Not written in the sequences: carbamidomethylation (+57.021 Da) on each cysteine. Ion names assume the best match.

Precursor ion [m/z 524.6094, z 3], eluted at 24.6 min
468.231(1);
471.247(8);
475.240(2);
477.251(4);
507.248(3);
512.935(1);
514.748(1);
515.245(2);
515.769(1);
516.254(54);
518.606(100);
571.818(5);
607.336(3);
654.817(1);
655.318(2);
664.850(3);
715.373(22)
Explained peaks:
y12^2 571.818
y13^2 +A 607.336
y14^2 +D 664.850
y15^2 +T 715.373
y15^3 477.251
b15-18^2 654.817
b15-17^2 655.318
p-18^3 518.606
Shortlist:
- AATDAGAAAARNVGEVK, probability 90%
PTMs: none; Monoisotopic mass: 1570.8063 Da; Intensity explained: 65%; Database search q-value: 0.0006; Observed mass: 1570.806 Da

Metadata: The sample analysed here came from Salmonella enterica subsp. enterica serovar Typhimurium str. LT2. Sample conditions: strain: LT2; treatment: DSSO cross-linker. Proteins were cut into peptides with trypsin. Instrument = Orbitrap Fusion Lumos; fragmentation = CID.